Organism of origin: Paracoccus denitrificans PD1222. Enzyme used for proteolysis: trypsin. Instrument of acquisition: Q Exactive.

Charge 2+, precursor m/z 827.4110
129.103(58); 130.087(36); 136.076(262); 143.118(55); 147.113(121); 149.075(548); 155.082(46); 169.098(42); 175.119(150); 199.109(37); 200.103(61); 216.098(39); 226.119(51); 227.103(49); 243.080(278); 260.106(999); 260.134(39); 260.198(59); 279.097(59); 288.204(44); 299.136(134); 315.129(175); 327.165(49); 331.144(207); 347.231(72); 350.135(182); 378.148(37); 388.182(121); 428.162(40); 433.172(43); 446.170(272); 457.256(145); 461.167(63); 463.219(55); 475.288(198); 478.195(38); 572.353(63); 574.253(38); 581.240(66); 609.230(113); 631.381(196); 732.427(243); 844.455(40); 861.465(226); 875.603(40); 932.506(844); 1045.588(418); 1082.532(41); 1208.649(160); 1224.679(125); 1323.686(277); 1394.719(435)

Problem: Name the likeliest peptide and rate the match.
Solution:
1. MQADYIAETGVQSLK (confidence 99%)

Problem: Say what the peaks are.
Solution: y(1)-H2O = 129.103 | y(1)-NH3 = 130.087 | Imm-Y = 136.076 | y(1) = 147.113 | QA internal = 200.103 | QS internal = 216.098 | b(2)-NH3 = 243.080 | b(2) = 260.106 | y(2) = 260.198 | DY internal = 279.097 | QAD internal = 315.129 | b(3) = 331.144 | y(3) = 347.231 | ADY internal = 350.135 | b(4)-H2O = 428.162 | b(4) = 446.170 | ADYI internal = 463.219 | y(4) = 475.288 | QADY internal = 478.195 | a(5) = 581.240 | b(5) = 609.230 | y(6) = 631.381 | y(7) = 732.427 | y(8) = 861.465 | y(9) = 932.506 | y(10) = 1045.588 | y(11) = 1208.649 | y(12) = 1323.686 | y(13) = 1394.719

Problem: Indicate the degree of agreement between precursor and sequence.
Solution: With a calculated m/z of 827.4113, the error comes to -0.3 ppm.

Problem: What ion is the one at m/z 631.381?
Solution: It is y(6) at m/z 631.381: the last 6 residues (GVQSLK), charge 1+.

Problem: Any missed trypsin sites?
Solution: No, none.